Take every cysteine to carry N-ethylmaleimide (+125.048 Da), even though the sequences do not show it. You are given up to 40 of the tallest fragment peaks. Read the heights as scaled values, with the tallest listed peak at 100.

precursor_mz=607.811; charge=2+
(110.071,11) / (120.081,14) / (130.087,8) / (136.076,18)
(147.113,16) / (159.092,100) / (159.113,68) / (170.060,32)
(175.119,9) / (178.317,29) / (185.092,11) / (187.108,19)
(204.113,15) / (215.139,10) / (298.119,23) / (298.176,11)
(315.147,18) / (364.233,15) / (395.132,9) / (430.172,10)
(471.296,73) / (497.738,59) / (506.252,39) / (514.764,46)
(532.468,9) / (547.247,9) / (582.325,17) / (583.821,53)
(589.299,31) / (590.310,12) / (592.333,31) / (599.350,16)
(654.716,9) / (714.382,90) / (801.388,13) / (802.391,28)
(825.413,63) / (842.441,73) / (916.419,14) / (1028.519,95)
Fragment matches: y1+ = 147.113, y5+ = 471.296, y6+ = 599.350, y7+ = 714.382, y8+ = 842.441, y9+ = 1028.519, y9++ = 514.764, b2+ = 187.108, y1-NH3+ = 130.087, y6-NH3+ = 582.325, y8-NH3+ = 825.413, y9-NH3++ = 506.252, a2+ = 159.113, int(WQ) = 315.147, int(WQD) = 430.172, Imm-W = 159.092
Candidates:
1) SVWQDQPGGLK | 0.99
Modified residues: none
Chemical formula: C54H83N15O17
Calculated monoisotopic mass: 1213.6091 Da
Backbone bonds with an ion: 6 of 10
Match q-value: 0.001
Observed mass: 1213.607 Da
Cleavage: one end was not made by the enzyme
Residues the ladder does not order: S1-V2, P7-L10

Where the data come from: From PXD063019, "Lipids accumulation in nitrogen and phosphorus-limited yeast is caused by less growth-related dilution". The study's record names Yarrowia lipolytica and Rhodotorula toruloides. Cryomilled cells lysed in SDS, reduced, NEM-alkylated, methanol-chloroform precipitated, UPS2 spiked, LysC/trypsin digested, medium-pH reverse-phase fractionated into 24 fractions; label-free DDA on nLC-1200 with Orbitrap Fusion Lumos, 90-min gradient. Sample conditions: strain: IFO0880; material: cells; method: label-free data-dependent acquisition, Orbitrap Fusion Lumos. The peptides come from proteins digested with trypsin. The technique used to fragment the peptides was HCD.